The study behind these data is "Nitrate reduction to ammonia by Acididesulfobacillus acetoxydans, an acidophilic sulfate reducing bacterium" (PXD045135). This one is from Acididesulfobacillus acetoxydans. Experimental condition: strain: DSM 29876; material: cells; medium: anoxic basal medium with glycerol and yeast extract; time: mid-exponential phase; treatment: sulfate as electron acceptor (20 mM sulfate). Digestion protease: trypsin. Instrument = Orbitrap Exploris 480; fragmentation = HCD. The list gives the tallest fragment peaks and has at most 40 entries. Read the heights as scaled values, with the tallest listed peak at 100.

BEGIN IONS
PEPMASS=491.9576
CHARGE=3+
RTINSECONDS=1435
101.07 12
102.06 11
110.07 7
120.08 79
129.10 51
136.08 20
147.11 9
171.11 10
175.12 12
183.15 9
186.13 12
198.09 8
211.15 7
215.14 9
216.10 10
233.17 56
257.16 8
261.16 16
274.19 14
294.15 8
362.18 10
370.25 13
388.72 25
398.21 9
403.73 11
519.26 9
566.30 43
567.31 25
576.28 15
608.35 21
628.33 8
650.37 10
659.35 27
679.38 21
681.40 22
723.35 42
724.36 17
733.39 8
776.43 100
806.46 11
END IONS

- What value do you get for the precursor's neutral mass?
  By the relation M = (m/z − 1.00728) × 3, M is 1472.851 Da.

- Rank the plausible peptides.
  QSIAGKIPLYEVR (0.99)

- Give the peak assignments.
  y6+ 776.43
y4+ 566.30
y6++ 388.72
b7-NH3+ 681.40
y5+ 679.38
immonium Y 136.08
y2+ 274.19
IAGK internal 370.25
a1+ 101.07
y1+ 175.12
immonium E 102.06
b12++ 650.37
b2+ 216.10
b2-H2O+ 198.09
y2-NH3+ 257.16

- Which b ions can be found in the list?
  b2 and b12.

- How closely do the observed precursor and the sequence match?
  +10.7 ppm, based on a calculated m/z of 491.9523.